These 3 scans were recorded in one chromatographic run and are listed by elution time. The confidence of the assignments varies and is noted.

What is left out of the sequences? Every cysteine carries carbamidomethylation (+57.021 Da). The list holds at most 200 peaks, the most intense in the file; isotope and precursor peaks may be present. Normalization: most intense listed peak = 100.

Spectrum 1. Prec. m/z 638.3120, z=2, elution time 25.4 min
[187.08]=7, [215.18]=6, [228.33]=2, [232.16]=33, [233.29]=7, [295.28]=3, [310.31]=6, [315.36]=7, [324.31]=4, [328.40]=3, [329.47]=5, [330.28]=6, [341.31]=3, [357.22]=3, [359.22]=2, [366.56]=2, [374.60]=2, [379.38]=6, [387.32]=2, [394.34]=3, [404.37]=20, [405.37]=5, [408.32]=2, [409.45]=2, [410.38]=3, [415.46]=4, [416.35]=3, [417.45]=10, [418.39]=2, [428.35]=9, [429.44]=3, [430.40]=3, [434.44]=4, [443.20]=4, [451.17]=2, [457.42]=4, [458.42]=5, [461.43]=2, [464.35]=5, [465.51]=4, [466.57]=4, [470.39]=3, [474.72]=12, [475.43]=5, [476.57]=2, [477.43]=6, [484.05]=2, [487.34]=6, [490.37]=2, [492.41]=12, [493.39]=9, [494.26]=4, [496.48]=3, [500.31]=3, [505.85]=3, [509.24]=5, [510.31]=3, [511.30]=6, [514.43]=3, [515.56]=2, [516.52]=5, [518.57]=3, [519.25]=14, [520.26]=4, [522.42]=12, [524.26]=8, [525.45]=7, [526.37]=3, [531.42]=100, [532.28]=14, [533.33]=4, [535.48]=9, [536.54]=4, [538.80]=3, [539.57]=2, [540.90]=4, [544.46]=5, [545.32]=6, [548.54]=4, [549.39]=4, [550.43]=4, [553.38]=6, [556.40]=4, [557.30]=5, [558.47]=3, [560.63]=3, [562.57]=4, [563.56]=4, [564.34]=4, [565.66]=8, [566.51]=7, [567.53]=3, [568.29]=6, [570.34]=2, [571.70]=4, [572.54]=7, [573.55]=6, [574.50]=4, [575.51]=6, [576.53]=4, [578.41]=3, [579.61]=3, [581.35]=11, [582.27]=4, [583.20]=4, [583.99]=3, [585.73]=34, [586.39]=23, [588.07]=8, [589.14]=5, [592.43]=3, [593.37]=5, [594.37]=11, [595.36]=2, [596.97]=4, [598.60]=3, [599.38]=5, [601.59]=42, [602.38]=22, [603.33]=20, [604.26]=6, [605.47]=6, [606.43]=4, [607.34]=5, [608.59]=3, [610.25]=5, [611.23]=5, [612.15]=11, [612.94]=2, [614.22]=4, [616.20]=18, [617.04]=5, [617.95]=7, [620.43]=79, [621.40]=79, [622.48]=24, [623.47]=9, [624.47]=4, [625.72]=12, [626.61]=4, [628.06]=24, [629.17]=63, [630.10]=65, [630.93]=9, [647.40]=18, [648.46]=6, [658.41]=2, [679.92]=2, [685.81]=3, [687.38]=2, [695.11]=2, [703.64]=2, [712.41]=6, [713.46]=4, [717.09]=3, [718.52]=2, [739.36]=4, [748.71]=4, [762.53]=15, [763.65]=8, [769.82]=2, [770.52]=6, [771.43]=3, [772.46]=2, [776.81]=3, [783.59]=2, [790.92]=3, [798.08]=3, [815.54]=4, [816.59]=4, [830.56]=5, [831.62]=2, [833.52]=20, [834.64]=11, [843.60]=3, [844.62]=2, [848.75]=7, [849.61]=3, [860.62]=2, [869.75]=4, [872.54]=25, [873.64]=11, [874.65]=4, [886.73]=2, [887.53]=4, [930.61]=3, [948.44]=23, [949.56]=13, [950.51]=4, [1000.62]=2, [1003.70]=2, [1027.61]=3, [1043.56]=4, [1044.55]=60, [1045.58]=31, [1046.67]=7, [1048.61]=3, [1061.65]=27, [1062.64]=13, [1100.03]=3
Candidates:
- TIIN(+0.98)ADKDGDGR [99%]
Peak assignments:
232.16  y2
310.31  b3-H2O
328.40  b3
404.37  y4
405.37  y4 13C
417.45  y8++
474.72  y9++
514.43  b5
519.25  y5
520.26  y5 13C
531.42  y10++
647.40  y6
648.46  y6 13C
762.53  y7
763.65  y7 13C
833.52  y8
834.64  y8 13C
872.54  b8
873.64  b8 13C
948.44  y9
949.56  y9 13C
1044.55  b10
1045.58  b10 13C
1061.65  y10
1062.64  y10 13C

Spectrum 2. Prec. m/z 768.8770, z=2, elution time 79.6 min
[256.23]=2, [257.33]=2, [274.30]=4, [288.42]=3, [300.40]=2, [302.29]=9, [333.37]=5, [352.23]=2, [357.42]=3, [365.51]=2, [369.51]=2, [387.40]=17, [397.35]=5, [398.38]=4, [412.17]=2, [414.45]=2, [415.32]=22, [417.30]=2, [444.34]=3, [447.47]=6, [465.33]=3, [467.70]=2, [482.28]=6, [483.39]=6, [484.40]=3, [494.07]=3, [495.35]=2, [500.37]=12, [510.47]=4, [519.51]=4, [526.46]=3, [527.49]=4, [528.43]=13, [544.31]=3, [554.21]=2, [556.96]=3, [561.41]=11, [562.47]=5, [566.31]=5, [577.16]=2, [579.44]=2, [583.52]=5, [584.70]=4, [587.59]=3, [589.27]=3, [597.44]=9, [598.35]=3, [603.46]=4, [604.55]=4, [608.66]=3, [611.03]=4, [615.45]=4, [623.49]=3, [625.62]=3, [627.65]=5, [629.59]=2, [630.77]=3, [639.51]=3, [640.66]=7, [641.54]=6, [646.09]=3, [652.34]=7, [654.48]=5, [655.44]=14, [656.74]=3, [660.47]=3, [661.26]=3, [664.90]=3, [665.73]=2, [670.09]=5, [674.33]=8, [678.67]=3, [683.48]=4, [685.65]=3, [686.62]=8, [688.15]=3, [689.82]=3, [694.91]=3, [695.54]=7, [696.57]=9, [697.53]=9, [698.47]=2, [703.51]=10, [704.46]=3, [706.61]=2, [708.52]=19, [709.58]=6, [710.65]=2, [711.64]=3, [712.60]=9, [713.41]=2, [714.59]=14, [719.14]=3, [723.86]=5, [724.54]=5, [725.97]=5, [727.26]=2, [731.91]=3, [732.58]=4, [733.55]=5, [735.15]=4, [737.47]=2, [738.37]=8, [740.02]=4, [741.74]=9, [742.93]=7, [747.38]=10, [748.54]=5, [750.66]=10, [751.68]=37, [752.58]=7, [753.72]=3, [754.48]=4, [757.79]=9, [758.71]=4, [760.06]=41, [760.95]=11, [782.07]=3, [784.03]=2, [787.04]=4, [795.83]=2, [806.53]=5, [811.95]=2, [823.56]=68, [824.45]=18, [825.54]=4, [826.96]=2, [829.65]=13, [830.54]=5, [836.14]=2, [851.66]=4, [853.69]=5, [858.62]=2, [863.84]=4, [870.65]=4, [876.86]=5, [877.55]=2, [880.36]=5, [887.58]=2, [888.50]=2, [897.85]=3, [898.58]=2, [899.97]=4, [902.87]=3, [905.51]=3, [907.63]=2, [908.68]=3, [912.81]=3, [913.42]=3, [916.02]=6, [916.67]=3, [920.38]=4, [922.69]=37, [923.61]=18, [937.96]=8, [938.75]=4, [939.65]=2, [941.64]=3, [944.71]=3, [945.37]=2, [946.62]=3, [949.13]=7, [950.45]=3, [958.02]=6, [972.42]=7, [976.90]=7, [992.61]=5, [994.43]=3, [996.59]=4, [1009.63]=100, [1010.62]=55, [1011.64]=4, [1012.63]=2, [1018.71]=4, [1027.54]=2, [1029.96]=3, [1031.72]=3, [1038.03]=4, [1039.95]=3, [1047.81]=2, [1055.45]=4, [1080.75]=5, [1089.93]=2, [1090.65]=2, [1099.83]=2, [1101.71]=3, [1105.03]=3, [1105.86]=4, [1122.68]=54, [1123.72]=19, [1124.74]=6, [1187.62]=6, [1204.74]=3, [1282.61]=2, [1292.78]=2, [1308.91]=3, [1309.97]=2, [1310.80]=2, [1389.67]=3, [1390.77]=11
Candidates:
- LN(+0.98)WLSVDFNNWK [85%]
Peak assignments:
333.37  y2
387.40  a3
397.35  b3-H2O
415.32  b3
447.47  y3
500.37  a4
528.43  b4
561.41  y4
562.47  y4 13C
597.44  b5-H2O
615.45  b5
696.57  b6-H2O
703.51  y11-H2O++
708.52  y5
709.58  y5 13C
712.60  y11++
714.59  b6
760.06  p-H2O++
823.56  y6
824.45  y6 13C
829.65  b7
830.54  b7 13C
922.69  y7
923.61  y7 13C
1009.63  y8
1010.62  y8 13C
1090.65  b9
1122.68  y9
1123.72  y9 13C
1204.74  b10
1390.77  b11

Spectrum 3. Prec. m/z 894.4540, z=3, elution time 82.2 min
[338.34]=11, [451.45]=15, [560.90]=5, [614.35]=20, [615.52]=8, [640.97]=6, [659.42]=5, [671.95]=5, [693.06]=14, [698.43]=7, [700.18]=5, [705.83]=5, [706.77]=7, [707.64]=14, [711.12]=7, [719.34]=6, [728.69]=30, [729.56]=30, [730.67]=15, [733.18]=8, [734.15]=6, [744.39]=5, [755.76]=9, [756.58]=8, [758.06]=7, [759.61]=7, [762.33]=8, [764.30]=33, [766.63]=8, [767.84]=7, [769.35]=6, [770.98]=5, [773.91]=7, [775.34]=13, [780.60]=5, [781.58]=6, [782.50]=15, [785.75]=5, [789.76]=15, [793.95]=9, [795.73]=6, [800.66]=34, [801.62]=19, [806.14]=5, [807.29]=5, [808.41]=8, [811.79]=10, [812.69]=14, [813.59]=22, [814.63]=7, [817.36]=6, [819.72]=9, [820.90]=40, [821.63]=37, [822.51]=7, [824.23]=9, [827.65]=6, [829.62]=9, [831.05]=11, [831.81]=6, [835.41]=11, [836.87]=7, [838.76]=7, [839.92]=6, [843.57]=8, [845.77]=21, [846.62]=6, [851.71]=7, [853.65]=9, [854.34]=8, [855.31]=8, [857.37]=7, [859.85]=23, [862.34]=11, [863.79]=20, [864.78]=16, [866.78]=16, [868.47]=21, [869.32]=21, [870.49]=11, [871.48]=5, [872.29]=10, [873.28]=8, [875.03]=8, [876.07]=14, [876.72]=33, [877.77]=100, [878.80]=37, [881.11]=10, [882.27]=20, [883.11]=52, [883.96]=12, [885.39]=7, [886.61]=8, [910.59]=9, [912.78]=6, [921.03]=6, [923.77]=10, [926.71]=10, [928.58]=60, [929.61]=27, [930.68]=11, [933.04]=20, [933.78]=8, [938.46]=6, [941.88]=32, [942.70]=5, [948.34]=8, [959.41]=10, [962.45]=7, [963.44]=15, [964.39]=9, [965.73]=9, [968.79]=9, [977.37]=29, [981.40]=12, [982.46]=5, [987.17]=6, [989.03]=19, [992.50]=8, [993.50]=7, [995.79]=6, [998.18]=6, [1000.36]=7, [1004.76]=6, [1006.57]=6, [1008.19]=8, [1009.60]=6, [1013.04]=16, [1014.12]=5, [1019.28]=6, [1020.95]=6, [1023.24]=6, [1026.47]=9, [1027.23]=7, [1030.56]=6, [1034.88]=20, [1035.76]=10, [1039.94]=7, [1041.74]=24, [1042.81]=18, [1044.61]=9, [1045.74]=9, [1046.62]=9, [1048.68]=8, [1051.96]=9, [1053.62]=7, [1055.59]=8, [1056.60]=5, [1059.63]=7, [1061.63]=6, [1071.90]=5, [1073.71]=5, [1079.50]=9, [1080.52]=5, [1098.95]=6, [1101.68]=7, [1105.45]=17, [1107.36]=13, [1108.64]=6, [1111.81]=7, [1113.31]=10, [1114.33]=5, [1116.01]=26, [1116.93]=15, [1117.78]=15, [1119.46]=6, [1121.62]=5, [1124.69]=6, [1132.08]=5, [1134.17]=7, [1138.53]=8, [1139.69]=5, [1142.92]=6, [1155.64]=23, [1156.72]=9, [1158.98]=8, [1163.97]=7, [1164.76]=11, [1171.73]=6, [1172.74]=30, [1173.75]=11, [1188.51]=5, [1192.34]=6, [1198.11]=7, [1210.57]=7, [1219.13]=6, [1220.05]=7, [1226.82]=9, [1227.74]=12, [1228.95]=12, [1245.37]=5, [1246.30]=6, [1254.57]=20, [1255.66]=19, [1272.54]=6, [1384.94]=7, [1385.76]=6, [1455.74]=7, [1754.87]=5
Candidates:
- LLN(+0.98)N(+0.98)GDKWEAKIAANIQADYLYR [20%]
- LLNN(+0.98)GDKWEAKIAAN(+0.98)IQADYLYR [10%]
Positional isomers that this scan does not fully resolve.
Peak assignments (first sequence):
338.34  y2
451.45  y3
614.35  y4
615.52  y4 13C
693.06  b12++
728.69  b13++
764.30  b14++
782.50  y6-H2O or b21+++
800.66  y6
801.62  y6 13C
820.90  b15++
877.77  b16++
910.59  y7-H2O
928.58  y7
929.61  y7 13C
941.88  b17++
963.44  y16++
977.37  b18++
1034.88  b19++
1041.74  y8
1042.81  y8 13C
1107.36  b20-H2O++
1113.31  y19++
1155.64  y9
1156.72  y9 13C
1172.74  b21++
1226.82  y10
1254.57  b22++
1384.94  b12
1385.76  b12 13C
1455.74  b13

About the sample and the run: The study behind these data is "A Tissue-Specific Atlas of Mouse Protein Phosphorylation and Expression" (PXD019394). The specimen is from Mus musculus. Recorded for this sample: run type: fraction series; material: brain; extract: whole proteome, in-gel tryptic digest; fraction: 11. The proteins underwent trypsin digestion. Measured on LTQ Orbitrap (CID). Fragment m/z values are accurate only to about 0.5.